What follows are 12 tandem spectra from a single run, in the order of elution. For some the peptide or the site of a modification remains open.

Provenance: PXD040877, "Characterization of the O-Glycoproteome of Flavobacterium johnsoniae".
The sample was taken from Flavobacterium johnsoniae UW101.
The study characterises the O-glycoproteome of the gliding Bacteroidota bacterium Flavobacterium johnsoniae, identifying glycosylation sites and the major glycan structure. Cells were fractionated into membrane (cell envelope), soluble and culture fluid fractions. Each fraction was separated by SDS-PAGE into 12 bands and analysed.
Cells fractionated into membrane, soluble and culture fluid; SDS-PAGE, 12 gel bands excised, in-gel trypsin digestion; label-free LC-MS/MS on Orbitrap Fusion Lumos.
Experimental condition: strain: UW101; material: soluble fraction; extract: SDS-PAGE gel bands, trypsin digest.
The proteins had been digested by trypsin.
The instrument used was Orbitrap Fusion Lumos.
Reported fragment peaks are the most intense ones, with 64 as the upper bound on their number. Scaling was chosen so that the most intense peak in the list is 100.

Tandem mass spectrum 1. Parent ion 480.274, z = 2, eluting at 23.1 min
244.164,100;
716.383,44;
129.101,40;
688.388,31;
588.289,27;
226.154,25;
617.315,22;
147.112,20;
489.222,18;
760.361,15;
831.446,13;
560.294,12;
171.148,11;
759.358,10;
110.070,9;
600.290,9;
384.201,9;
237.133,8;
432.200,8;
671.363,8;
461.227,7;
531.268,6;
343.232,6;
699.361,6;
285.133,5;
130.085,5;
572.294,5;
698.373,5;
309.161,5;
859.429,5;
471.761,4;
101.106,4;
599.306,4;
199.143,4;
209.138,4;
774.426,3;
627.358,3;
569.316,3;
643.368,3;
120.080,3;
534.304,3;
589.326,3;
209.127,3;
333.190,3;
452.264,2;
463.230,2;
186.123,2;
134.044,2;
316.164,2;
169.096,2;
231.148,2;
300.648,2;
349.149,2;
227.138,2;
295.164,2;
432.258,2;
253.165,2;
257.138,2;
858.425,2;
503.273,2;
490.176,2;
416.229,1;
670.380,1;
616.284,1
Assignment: KGFFHVPK
Match probability: 0.99
Other possibilities: none found
Explained peaks:
244.164,100 = y2;
716.383,44 = b6;
129.101,40 = y1-H2O;
688.388,31 = a6;
588.289,27 = unknown;
226.154,25 = y2-H2O;
617.315,22 = b5;
147.112,20 = y1;
489.222,18 = int. GFFH;
760.361,15 = unknown;
831.446,13 = y7;
560.294,12 = unknown;
171.148,11 = unknown;
759.358,10 = unknown;
110.070,9 = imm H;
600.290,9 = b5-NH3;
384.201,9 = int. FHV;
237.133,8 = int. HV;
432.200,8 = int. FFH;
671.363,8 = unknown;
461.227,7 = unknown;
531.268,6 = int. FFHV;
343.232,6 = y3;
699.361,6 = b6-NH3;
285.133,5 = int. FH;
130.085,5 = y1-NH3;
572.294,5 = unknown;
698.373,5 = b6-H2O;
309.161,5 = b5++;
859.429,5 = unknown;
471.761,4 = p-NH3++;
101.106,4 = a1;
599.306,4 = b5-H2O;
199.143,4 = unknown;
209.138,4 = int. HV-CO;
774.426,3 = y6;
627.358,3 = y5;
569.316,3 = unknown;
643.368,3 = unknown;
120.080,3 = imm F;
534.304,3 = unknown;
589.326,3 = unknown;
209.127,3 = unknown;
333.190,3 = b3;
452.264,2 = unknown;
463.230,2 = b4-NH3;
186.123,2 = b2;
134.044,2 = unknown;
316.164,2 = b3-NH3;
169.096,2 = b2-NH3;
231.148,2 = unknown;
300.648,2 = b5-NH3++;
349.149,2 = unknown;
227.138,2 = y2-NH3;
295.164,2 = unknown;
432.258,2 = unknown;
253.165,2 = unknown;
257.138,2 = int. FH-CO;
858.425,2 = unknown;
503.273,2 = unknown;
490.176,2 = unknown;
416.229,1 = y7++;
670.380,1 = unknown;
616.284,1 = unknown

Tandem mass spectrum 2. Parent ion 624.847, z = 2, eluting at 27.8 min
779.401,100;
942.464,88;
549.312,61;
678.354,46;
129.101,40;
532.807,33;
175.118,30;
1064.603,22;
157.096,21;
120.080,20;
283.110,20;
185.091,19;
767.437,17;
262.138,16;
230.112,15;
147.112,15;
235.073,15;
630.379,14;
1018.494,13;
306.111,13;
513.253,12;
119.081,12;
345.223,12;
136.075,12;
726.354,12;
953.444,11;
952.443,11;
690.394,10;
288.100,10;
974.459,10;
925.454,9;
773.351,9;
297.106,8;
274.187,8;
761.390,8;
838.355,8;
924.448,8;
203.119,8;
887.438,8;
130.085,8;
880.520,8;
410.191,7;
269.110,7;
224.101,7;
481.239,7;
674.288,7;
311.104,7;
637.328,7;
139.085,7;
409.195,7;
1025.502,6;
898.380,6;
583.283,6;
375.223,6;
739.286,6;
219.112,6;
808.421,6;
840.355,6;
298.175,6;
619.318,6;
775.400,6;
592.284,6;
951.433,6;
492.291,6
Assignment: [Delta:H(2)C(2)]-ASPSLHGVVLDK
Match probability: 0.80
Other possibilities: none found
Explained peaks:
779.401,100 = unknown;
942.464,88 = unknown;
549.312,61 = unknown;
678.354,46 = unknown;
129.101,40 = y1-H2O;
532.807,33 = y10++;
175.118,30 = unknown;
1064.603,22 = y10;
157.096,21 = a2;
120.080,20 = unknown;
283.110,20 = unknown;
185.091,19 = b2;
767.437,17 = y7;
262.138,16 = y2;
230.112,15 = unknown;
147.112,15 = y1;
235.073,15 = unknown;
630.379,14 = y6;
1018.494,13 = unknown;
306.111,13 = unknown;
513.253,12 = unknown;
119.081,12 = unknown;
345.223,12 = unknown;
136.075,12 = unknown;
726.354,12 = unknown;
953.444,11 = unknown;
952.443,11 = unknown;
690.394,10 = unknown;
288.100,10 = unknown;
974.459,10 = unknown;
925.454,9 = unknown;
773.351,9 = unknown;
297.106,8 = unknown;
274.187,8 = unknown;
761.390,8 = unknown;
838.355,8 = unknown;
924.448,8 = unknown;
203.119,8 = unknown;
887.438,8 = unknown;
130.085,8 = y1-NH3;
880.520,8 = y8;
410.191,7 = unknown;
269.110,7 = unknown;
224.101,7 = unknown;
481.239,7 = unknown;
674.288,7 = unknown;
311.104,7 = unknown;
637.328,7 = unknown;
139.085,7 = unknown;
409.195,7 = unknown;
1025.502,6 = unknown;
898.380,6 = unknown;
583.283,6 = unknown;
375.223,6 = y3;
739.286,6 = unknown;
219.112,6 = unknown;
808.421,6 = unknown;
840.355,6 = unknown;
298.175,6 = unknown;
619.318,6 = b6;
775.400,6 = b8;
592.284,6 = unknown;
951.433,6 = unknown;
492.291,6 = unknown

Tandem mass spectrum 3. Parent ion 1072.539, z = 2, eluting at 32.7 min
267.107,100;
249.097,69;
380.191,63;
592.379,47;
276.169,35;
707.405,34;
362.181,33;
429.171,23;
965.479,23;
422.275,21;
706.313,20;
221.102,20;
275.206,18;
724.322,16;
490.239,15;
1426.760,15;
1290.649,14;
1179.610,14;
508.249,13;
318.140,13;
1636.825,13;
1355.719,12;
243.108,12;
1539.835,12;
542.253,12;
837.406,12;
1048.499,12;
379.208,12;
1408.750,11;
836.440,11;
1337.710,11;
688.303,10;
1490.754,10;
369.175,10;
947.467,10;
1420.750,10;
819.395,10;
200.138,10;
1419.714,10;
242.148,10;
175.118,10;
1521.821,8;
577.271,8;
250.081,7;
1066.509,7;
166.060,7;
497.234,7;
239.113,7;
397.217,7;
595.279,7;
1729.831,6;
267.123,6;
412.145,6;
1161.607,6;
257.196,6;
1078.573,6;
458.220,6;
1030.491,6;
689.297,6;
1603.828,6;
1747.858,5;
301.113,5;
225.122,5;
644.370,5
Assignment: EHLQSELQTIEEN[Deamidated]GIFKK
Match probability: 0.99
Other possibilities: none found
Explained peaks:
267.107,100 = b2;
249.097,69 = b2-H2O;
380.191,63 = b3;
592.379,47 = y5;
276.169,35 = int. FK;
707.405,34 = y6;
362.181,33 = b3-H2O;
429.171,23 = unknown;
965.479,23 = unknown;
422.275,21 = y3;
706.313,20 = b6-H2O;
221.102,20 = unknown;
275.206,18 = y2;
724.322,16 = b6;
490.239,15 = b4-H2O;
1426.760,15 = unknown;
1290.649,14 = unknown;
1179.610,14 = unknown;
508.249,13 = b4;
318.140,13 = unknown;
1636.825,13 = y14;
1355.719,12 = unknown;
243.108,12 = unknown;
1539.835,12 = unknown;
542.253,12 = unknown;
837.406,12 = b7;
1048.499,12 = b9-H2O;
379.208,12 = int. HLQ;
1408.750,11 = unknown;
836.440,11 = y7;
1337.710,11 = unknown;
688.303,10 = unknown;
1490.754,10 = unknown;
369.175,10 = unknown;
947.467,10 = unknown;
1420.750,10 = y12;
819.395,10 = b7-H2O;
200.138,10 = unknown;
1419.714,10 = unknown;
242.148,10 = int. LQ;
175.118,10 = unknown;
1521.821,8 = unknown;
577.271,8 = b5-H2O;
250.081,7 = unknown;
1066.509,7 = b9;
166.060,7 = unknown;
497.234,7 = unknown;
239.113,7 = a2;
397.217,7 = unknown;
595.279,7 = b5;
1729.831,6 = unknown;
267.123,6 = unknown;
412.145,6 = unknown;
1161.607,6 = y10-H2O;
257.196,6 = y2-H2O;
1078.573,6 = y9;
458.220,6 = int. LQSE;
1030.491,6 = unknown;
689.297,6 = unknown;
1603.828,6 = unknown;
1747.858,5 = y15-NH3;
301.113,5 = unknown;
225.122,5 = unknown;
644.370,5 = unknown

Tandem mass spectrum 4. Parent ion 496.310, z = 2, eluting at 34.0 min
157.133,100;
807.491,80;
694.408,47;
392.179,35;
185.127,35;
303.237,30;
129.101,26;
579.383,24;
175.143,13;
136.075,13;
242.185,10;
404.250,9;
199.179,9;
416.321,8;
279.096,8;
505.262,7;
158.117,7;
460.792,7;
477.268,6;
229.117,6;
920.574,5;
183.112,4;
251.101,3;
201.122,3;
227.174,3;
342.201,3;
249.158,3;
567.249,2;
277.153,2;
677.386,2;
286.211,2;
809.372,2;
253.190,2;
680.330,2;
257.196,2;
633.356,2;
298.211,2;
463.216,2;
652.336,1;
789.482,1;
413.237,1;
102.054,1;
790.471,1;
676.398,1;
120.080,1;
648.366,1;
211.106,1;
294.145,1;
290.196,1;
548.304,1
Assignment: ALLDYLKK[Dimethyl]
Match probability: 0.90
Other possibilities: none found
Explained peaks:
157.133,100 = a2;
807.491,80 = y6;
694.408,47 = y5;
392.179,35 = int. LDY;
185.127,35 = b2;
303.237,30 = y2;
129.101,26 = unknown;
579.383,24 = y4;
175.143,13 = y1;
136.075,13 = imm Y;
242.185,10 = int. LK;
404.250,9 = y6++;
199.179,9 = int. LL-CO;
416.321,8 = y3;
279.096,8 = int. DY;
505.262,7 = int. LLDY;
158.117,7 = y1-NH3;
460.792,7 = y7++;
477.268,6 = unknown;
229.117,6 = int. LD;
920.574,5 = y7;
183.112,4 = unknown;
251.101,3 = int. DY-CO;
201.122,3 = int. LD-CO;
227.174,3 = int. LL;
342.201,3 = int. LLD;
249.158,3 = int. YL-CO;
567.249,2 = unknown;
277.153,2 = int. YL;
677.386,2 = y5-NH3;
286.211,2 = y2-NH3;
809.372,2 = unknown;
253.190,2 = unknown;
680.330,2 = unknown;
257.196,2 = unknown;
633.356,2 = unknown;
298.211,2 = b3;
463.216,2 = unknown;
652.336,1 = unknown;
789.482,1 = y6-H2O;
413.237,1 = b4;
102.054,1 = unknown;
790.471,1 = y6-NH3;
676.398,1 = y5-H2O;
120.080,1 = unknown;
648.366,1 = unknown;
211.106,1 = unknown;
294.145,1 = unknown;
290.196,1 = y4++;
548.304,1 = unknown

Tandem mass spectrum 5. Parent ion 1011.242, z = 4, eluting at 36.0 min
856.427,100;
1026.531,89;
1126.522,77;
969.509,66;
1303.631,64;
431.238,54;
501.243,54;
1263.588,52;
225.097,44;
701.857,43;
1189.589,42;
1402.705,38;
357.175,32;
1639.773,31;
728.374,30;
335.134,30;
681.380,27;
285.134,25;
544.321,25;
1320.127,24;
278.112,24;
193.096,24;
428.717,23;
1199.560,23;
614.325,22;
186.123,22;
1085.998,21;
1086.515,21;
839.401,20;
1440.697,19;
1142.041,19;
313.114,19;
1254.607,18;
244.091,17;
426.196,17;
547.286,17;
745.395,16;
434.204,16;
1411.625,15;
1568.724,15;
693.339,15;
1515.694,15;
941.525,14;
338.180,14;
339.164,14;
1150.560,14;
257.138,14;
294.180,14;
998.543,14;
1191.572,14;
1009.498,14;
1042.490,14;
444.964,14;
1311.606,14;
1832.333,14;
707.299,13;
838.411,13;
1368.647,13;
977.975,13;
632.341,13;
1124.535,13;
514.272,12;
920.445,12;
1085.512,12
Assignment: HSIYLNQLGYNVLGADLSENSIAEANKNSN[Deamidated]EHLHFK with an M+1 precursor
Match probability: 0.50
Other possibilities: HSIYLNQLGYNVLGADLSENSIAEANKN[Deamidated]SNEHLHFK with an M+1 precursor 0.40
Explained peaks (best match):
856.427,100 = b7;
1026.531,89 = b9;
1126.522,77 = y9;
969.509,66 = b8;
1303.631,64 = b11;
431.238,54 = y3;
501.243,54 = b4;
1263.588,52 = y23++;
225.097,44 = b2;
701.857,43 = b12++;
1189.589,42 = b10;
1402.705,38 = b12;
357.175,32 = int. LGAD;
1639.773,31 = y14;
728.374,30 = b6;
335.134,30 = int. GYN;
681.380,27 = y5;
285.134,25 = int. HF;
544.321,25 = y4;
1320.127,24 = y24++;
278.112,24 = int. YN;
193.096,24 = unknown;
428.717,23 = b7++;
1199.560,23 = y21++;
614.325,22 = b5;
186.123,22 = unknown;
1085.998,21 = unknown;
1086.515,21 = unknown;
839.401,20 = b7-NH3;
1440.697,19 = unknown;
1142.041,19 = y20++;
313.114,19 = unknown;
1254.607,18 = y10;
244.091,17 = int. EN;
426.196,17 = unknown;
547.286,17 = unknown;
745.395,16 = unknown;
434.204,16 = int. GYNV;
1411.625,15 = unknown;
1568.724,15 = y13;
693.339,15 = b12-NH3++;
1515.694,15 = unknown;
941.525,14 = unknown;
338.180,14 = b3;
339.164,14 = unknown;
1150.560,14 = unknown;
257.138,14 = int. HF-CO;
294.180,14 = y2;
998.543,14 = unknown;
1191.572,14 = unknown;
1009.498,14 = b9-NH3;
1042.490,14 = unknown;
444.964,14 = unknown;
1311.606,14 = y24-NH3++;
1832.333,14 = unknown;
707.299,13 = unknown;
838.411,13 = b7-H2O;
1368.647,13 = y11;
977.975,13 = unknown;
632.341,13 = unknown;
1124.535,13 = unknown;
514.272,12 = unknown;
920.445,12 = y16++;
1085.512,12 = y19++

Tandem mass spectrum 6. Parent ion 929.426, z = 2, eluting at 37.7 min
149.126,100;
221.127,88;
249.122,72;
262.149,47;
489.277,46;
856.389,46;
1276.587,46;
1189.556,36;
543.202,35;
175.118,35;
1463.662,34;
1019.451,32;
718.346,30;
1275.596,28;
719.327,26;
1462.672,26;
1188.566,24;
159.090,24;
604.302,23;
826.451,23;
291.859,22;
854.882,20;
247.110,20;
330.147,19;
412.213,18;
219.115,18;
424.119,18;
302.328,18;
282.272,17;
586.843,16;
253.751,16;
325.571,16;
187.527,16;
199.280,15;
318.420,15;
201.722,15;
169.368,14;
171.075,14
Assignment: TFFWSGLYHN[Deamidated]DLNSR
Match probability: 0.95
Other possibilities: none found
Explained peaks:
149.126,100 = unknown;
221.127,88 = a2;
249.122,72 = b2;
262.149,47 = y2;
489.277,46 = y4;
856.389,46 = y7;
1276.587,46 = y11;
1189.556,36 = y10;
543.202,35 = unknown;
175.118,35 = y1;
1463.662,34 = unknown;
1019.451,32 = y8;
718.346,30 = unknown;
1275.596,28 = unknown;
719.327,26 = y6;
1462.672,26 = y12;
1188.566,24 = unknown;
159.090,24 = imm W;
604.302,23 = y5;
826.451,23 = unknown;
291.859,22 = unknown;
854.882,20 = unknown;
247.110,20 = unknown;
330.147,19 = unknown;
412.213,18 = unknown;
219.115,18 = unknown;
424.119,18 = unknown;
302.328,18 = unknown;
282.272,17 = unknown;
586.843,16 = unknown;
253.751,16 = unknown;
325.571,16 = unknown;
187.527,16 = unknown;
199.280,15 = unknown;
318.420,15 = unknown;
201.722,15 = unknown;
169.368,14 = unknown;
171.075,14 = unknown

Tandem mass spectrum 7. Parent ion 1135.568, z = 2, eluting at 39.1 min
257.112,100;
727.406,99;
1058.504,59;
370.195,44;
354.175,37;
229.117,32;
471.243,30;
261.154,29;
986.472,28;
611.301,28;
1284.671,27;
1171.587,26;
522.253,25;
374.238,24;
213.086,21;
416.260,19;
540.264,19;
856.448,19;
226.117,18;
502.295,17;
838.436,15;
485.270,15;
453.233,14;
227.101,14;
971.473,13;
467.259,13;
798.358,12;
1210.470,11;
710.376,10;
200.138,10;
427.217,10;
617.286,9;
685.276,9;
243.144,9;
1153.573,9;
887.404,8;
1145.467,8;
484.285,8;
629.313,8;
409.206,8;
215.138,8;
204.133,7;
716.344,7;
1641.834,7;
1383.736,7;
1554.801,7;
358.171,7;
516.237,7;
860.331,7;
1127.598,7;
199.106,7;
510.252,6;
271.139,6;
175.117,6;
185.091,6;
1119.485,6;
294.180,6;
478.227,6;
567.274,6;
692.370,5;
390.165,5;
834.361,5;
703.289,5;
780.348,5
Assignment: [Delta:H(2)C(2)]-TEITSASGNVLISDEPQQLGGK
Match probability: 0.90
Other possibilities: none found
Explained peaks:
257.112,100 = b2;
727.406,99 = y7;
1058.504,59 = y10;
370.195,44 = b3;
354.175,37 = int. PQQ;
229.117,32 = a2;
471.243,30 = b4;
261.154,29 = y3;
986.472,28 = b10;
611.301,28 = b6-H2O;
1284.671,27 = y12;
1171.587,26 = y11;
522.253,25 = unknown;
374.238,24 = y4;
213.086,21 = unknown;
416.260,19 = unknown;
540.264,19 = b5-H2O;
856.448,19 = y8;
226.117,18 = int. PQ;
502.295,17 = y5;
838.436,15 = y8-H2O;
485.270,15 = y5-NH3;
453.233,14 = b4-H2O;
227.101,14 = int. EP;
971.473,13 = y9;
467.259,13 = int. PQQL;
798.358,12 = unknown;
1210.470,11 = unknown;
710.376,10 = y7-NH3;
200.138,10 = unknown;
427.217,10 = unknown;
617.286,9 = unknown;
685.276,9 = unknown;
243.144,9 = y3-H2O;
1153.573,9 = y11-H2O;
887.404,8 = b9;
1145.467,8 = unknown;
484.285,8 = unknown;
629.313,8 = b6;
409.206,8 = unknown;
215.138,8 = int. IT;
204.133,7 = y2;
716.344,7 = b7;
1641.834,7 = y16;
1383.736,7 = y13;
1554.801,7 = y15;
358.171,7 = int. SGNV;
516.237,7 = unknown;
860.331,7 = unknown;
1127.598,7 = unknown;
199.106,7 = int. EP-CO;
510.252,6 = unknown;
271.139,6 = int. GNV;
175.117,6 = unknown;
185.091,6 = unknown;
1119.485,6 = unknown;
294.180,6 = unknown;
478.227,6 = unknown;
567.274,6 = unknown;
692.370,5 = y13++;
390.165,5 = unknown;
834.361,5 = unknown;
703.289,5 = unknown;
780.348,5 = unknown

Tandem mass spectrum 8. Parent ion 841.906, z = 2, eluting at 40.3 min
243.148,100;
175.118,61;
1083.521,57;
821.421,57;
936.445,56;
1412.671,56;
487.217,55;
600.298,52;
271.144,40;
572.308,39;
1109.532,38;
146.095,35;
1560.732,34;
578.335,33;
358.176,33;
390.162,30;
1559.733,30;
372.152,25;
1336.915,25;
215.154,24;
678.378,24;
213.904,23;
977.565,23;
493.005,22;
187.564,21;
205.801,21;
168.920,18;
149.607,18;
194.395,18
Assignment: [Delta:H(2)C(2)]-PFSELFDNEFKQR
Match probability: 0.90
Other possibilities: none found
Explained peaks:
243.148,100 = a2;
175.118,61 = y1;
1083.521,57 = y8;
821.421,57 = y6;
936.445,56 = y7;
1412.671,56 = y11;
487.217,55 = b4;
600.298,52 = b5;
271.144,40 = b2;
572.308,39 = a5;
1109.532,38 = unknown;
146.095,35 = unknown;
1560.732,34 = y12 iso1;
578.335,33 = y4;
358.176,33 = b3;
390.162,30 = unknown;
1559.733,30 = y12;
372.152,25 = unknown;
1336.915,25 = unknown;
215.154,24 = unknown;
678.378,24 = unknown;
213.904,23 = unknown;
977.565,23 = unknown;
493.005,22 = unknown;
187.564,21 = unknown;
205.801,21 = unknown;
168.920,18 = unknown;
149.607,18 = unknown;
194.395,18 = unknown

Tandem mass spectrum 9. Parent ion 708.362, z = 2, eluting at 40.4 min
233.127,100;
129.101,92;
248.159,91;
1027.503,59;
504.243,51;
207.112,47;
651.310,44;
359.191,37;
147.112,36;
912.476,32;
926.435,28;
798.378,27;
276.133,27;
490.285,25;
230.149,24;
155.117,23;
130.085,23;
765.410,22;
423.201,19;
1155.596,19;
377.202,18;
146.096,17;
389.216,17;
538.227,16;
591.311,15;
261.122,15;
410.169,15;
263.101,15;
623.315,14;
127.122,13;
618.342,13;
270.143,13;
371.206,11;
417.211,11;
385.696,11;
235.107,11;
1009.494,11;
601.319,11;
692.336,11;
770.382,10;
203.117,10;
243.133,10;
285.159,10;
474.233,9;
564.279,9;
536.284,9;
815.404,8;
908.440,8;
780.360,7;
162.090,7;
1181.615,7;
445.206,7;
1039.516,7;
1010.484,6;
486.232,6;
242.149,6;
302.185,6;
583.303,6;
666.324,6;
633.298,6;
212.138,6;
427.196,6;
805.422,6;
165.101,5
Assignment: [Delta:H(2)C(2)]-SFKDFFQLETK
Match probability: 0.90
Other possibilities: none found
Explained peaks:
233.127,100 = a2;
129.101,92 = y1-H2O;
248.159,91 = y2;
1027.503,59 = y8;
504.243,51 = b4;
207.112,47 = unknown;
651.310,44 = b5;
359.191,37 = y3-H2O;
147.112,36 = y1;
912.476,32 = y7;
926.435,28 = b7;
798.378,27 = b6;
276.133,27 = int. FQ;
490.285,25 = y4;
230.149,24 = y2-H2O;
155.117,23 = unknown;
130.085,23 = y1-NH3;
765.410,22 = y6;
423.201,19 = int. FFQ;
1155.596,19 = y9;
377.202,18 = y3;
146.096,17 = unknown;
389.216,17 = b3;
538.227,16 = int. DFFQ;
591.311,15 = unknown;
261.122,15 = b2;
410.169,15 = int. DFF;
263.101,15 = int. DF;
623.315,14 = a5;
127.122,13 = unknown;
618.342,13 = y5;
270.143,13 = unknown;
371.206,11 = b3-H2O;
417.211,11 = unknown;
385.696,11 = unknown;
235.107,11 = int. DF-CO;
1009.494,11 = y8-H2O;
601.319,11 = y5-NH3;
692.336,11 = unknown;
770.382,10 = a6;
203.117,10 = unknown;
243.133,10 = int. LE;
285.159,10 = unknown;
474.233,9 = unknown;
564.279,9 = unknown;
536.284,9 = int. FFQL;
815.404,8 = unknown;
908.440,8 = unknown;
780.360,7 = b6-H2O;
162.090,7 = unknown;
1181.615,7 = unknown;
445.206,7 = unknown;
1039.516,7 = b8;
1010.484,6 = y8-NH3;
486.232,6 = b4-H2O;
242.149,6 = int. QL;
302.185,6 = unknown;
583.303,6 = unknown;
666.324,6 = unknown;
633.298,6 = b5-H2O;
212.138,6 = unknown;
427.196,6 = unknown;
805.422,6 = unknown;
165.101,5 = unknown

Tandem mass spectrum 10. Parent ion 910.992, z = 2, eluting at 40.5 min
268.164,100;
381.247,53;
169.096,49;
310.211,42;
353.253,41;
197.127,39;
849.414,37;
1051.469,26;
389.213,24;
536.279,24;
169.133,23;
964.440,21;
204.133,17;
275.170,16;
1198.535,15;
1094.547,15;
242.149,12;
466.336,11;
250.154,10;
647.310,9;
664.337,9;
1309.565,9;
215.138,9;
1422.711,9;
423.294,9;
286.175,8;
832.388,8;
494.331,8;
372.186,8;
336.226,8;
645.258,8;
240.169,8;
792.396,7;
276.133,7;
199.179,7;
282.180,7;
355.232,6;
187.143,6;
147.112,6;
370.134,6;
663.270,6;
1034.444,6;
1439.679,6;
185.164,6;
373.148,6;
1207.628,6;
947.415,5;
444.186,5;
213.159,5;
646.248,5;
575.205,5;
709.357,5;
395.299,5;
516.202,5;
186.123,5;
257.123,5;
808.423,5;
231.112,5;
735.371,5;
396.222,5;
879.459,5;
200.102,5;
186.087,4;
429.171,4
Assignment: TLAINTLSQAVQGSFSR[Dimethyl]
Match probability: 0.85
Other possibilities: none found
Explained peaks:
268.164,100 = b3-H2O;
381.247,53 = b4-H2O;
169.096,49 = unknown;
310.211,42 = unknown;
353.253,41 = unknown;
197.127,39 = b2-H2O;
849.414,37 = unknown;
1051.469,26 = unknown;
389.213,24 = unknown;
536.279,24 = unknown;
169.133,23 = unknown;
964.440,21 = unknown;
204.133,17 = unknown;
275.170,16 = unknown;
1198.535,15 = unknown;
1094.547,15 = y10;
242.149,12 = unknown;
466.336,11 = unknown;
250.154,10 = unknown;
647.310,9 = unknown;
664.337,9 = unknown;
1309.565,9 = unknown;
215.138,9 = b2;
1422.711,9 = y13;
423.294,9 = unknown;
286.175,8 = b3;
832.388,8 = unknown;
494.331,8 = unknown;
372.186,8 = int. VQGS;
336.226,8 = unknown;
645.258,8 = unknown;
240.169,8 = unknown;
792.396,7 = unknown;
276.133,7 = unknown;
199.179,7 = unknown;
282.180,7 = unknown;
355.232,6 = unknown;
187.143,6 = a2;
147.112,6 = unknown;
370.134,6 = unknown;
663.270,6 = unknown;
1034.444,6 = unknown;
1439.679,6 = unknown;
185.164,6 = unknown;
373.148,6 = unknown;
1207.628,6 = y11;
947.415,5 = unknown;
444.186,5 = unknown;
213.159,5 = unknown;
646.248,5 = unknown;
575.205,5 = unknown;
709.357,5 = y6;
395.299,5 = unknown;
516.202,5 = unknown;
186.123,5 = y1-NH3;
257.123,5 = unknown;
808.423,5 = y7;
231.112,5 = unknown;
735.371,5 = unknown;
396.222,5 = unknown;
879.459,5 = y8;
200.102,5 = unknown;
186.087,4 = unknown;
429.171,4 = unknown

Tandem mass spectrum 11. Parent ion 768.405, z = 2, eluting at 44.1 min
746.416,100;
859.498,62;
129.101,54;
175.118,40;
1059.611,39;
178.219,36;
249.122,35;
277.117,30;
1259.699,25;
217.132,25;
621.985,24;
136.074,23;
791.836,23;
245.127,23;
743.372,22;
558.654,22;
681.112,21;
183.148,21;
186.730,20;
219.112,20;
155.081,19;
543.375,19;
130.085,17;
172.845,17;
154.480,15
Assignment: EFAETVIPFIAE[Methyl]R
Match probability: 0.35
Other possibilities: none found
Explained peaks:
746.416,100 = y6;
859.498,62 = y7;
129.101,54 = unknown;
175.118,40 = y1;
1059.611,39 = y9;
178.219,36 = unknown;
249.122,35 = a2;
277.117,30 = b2;
1259.699,25 = y11;
217.132,25 = int. PF-CO;
621.985,24 = unknown;
136.074,23 = unknown;
791.836,23 = unknown;
245.127,23 = int. PF;
743.372,22 = unknown;
558.654,22 = unknown;
681.112,21 = unknown;
183.148,21 = unknown;
186.730,20 = unknown;
219.112,20 = int. FA;
155.081,19 = unknown;
543.375,19 = unknown;
130.085,17 = unknown;
172.845,17 = unknown;
154.480,15 = unknown

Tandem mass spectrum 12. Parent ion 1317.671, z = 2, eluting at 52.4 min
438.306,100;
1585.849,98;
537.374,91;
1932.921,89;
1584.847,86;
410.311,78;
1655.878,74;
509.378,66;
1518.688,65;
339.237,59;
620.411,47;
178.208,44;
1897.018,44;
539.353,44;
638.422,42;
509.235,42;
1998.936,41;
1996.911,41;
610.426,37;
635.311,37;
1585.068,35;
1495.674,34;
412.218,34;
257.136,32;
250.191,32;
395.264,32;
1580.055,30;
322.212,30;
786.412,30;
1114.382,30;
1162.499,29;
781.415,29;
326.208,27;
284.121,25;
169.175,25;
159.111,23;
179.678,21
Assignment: [Delta:H(2)C(2)]-KLAVVTPAFVSDC[Carbamidomethyl]LETLEEIAM[Oxidation]R
Match probability: 0.35
Other possibilities: none found
Explained peaks:
438.306,100 = b4;
1585.849,98 = unknown;
537.374,91 = b5;
1932.921,89 = y17-CH4SO;
1584.847,86 = unknown;
410.311,78 = a4;
1655.878,74 = unknown;
509.378,66 = a5;
1518.688,65 = unknown;
339.237,59 = b3;
620.411,47 = b6-H2O;
178.208,44 = unknown;
1897.018,44 = unknown;
539.353,44 = unknown;
638.422,42 = b6;
509.235,42 = unknown;
1998.936,41 = unknown;
1996.911,41 = y17;
610.426,37 = a6;
635.311,37 = y5;
1585.068,35 = unknown;
1495.674,34 = y12;
412.218,34 = unknown;
257.136,32 = unknown;
250.191,32 = b2-H2O;
395.264,32 = unknown;
1580.055,30 = unknown;
322.212,30 = b3-NH3;
786.412,30 = unknown;
1114.382,30 = unknown;
1162.499,29 = unknown;
781.415,29 = unknown;
326.208,27 = unknown;
284.121,25 = unknown;
169.175,25 = unknown;
159.111,23 = unknown;
179.678,21 = unknown